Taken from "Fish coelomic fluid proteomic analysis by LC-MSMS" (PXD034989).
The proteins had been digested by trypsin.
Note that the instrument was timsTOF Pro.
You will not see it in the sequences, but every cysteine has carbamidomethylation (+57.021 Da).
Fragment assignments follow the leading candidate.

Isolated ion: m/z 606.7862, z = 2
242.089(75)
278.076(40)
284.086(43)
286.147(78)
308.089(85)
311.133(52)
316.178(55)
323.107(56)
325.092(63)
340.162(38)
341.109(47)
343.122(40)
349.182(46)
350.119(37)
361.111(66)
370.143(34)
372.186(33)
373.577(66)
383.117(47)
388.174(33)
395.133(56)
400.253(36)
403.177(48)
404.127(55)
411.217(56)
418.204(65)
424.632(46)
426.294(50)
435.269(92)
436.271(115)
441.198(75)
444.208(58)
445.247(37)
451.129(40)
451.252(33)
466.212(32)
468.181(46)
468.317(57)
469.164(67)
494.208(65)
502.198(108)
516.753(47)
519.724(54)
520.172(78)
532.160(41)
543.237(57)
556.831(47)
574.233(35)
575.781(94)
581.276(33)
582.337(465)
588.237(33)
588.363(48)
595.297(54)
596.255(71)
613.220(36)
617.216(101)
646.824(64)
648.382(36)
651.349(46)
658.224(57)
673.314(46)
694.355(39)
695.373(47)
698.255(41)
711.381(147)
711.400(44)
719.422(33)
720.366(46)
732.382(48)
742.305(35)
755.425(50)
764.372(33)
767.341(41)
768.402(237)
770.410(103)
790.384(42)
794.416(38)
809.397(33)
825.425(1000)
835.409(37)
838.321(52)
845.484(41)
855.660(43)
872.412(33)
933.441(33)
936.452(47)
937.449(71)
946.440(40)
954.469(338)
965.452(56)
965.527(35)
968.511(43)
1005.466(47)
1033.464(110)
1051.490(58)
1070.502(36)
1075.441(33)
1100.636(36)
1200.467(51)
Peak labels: 435.269 is y3 | 582.337 is y4 | 711.381 is y5 | 768.402 is y6 | 825.425 is y7 | 954.469 is y8 | 502.198 is b6 | 694.355 is y5-NH3 | 936.452 is y8-H2O | 937.449 is y8-NH3 | 1051.490 is y9-NH3 | 613.220 is b7-H2O
ID: SGNEGGEFFLR [99%]
Modified residues: none | Formula: C53H77N15O18 | Monoisotopic mass: 1211.5571 Da | Precursor mass error: +0.6 ppm | Bond coverage: 6 of 10 | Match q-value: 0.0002 | Residues whose order the peaks leave open: S1-N3, F9-R11